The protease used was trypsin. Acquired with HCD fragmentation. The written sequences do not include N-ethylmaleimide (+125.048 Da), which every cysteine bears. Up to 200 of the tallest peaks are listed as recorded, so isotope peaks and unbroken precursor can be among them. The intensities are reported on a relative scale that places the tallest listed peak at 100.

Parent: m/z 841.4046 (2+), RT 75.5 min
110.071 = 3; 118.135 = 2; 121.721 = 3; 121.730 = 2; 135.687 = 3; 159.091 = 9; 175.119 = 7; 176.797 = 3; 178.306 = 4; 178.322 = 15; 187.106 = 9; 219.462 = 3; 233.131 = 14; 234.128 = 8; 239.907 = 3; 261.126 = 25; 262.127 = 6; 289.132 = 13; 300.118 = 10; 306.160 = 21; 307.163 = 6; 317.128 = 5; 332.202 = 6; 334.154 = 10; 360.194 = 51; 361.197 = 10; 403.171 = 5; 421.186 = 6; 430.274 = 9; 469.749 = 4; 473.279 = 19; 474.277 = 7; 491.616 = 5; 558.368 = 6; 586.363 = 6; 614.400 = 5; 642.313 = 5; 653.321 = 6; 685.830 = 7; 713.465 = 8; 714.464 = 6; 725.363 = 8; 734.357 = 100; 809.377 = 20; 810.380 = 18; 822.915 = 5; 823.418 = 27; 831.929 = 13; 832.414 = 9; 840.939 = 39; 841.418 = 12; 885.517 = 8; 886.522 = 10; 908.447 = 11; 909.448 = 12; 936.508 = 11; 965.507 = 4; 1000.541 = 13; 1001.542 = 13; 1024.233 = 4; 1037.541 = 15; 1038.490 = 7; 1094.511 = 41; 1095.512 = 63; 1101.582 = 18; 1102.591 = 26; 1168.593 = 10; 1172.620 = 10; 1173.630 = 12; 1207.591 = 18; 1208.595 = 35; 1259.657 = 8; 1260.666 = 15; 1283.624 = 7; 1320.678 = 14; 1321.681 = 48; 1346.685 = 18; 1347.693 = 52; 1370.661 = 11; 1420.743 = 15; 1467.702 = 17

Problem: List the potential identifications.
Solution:
* DVPSDMTIGLHLCR (0.99)

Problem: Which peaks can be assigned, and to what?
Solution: {"734.36": "y12(2+)", "823.42": "y6", "1467.70": "y12", "1037.54": "y8", "1370.66": "y11", "936.51": "y7", "1168.59": "y9", "300.12": "PSD internal", "187.11": "a2", "725.36": "y12-H2O(2+)", "1283.62": "y10", "685.83": "y11(2+)", "175.12": "y1", "653.32": "y4", "403.17": "y2", "642.31": "y10(2+)", "110.07": "Imm-H"}
Further peaks fit a co-eluting peptide: M(ox)LVLLGEVGGVEEYR, 2+, precursor 840.44. Ions: b2 261.13, b3 360.19, b4 473.28, b5 586.36, y7 809.38, y8 908.45, y10 1094.51, y11 1207.59, y12 1320.68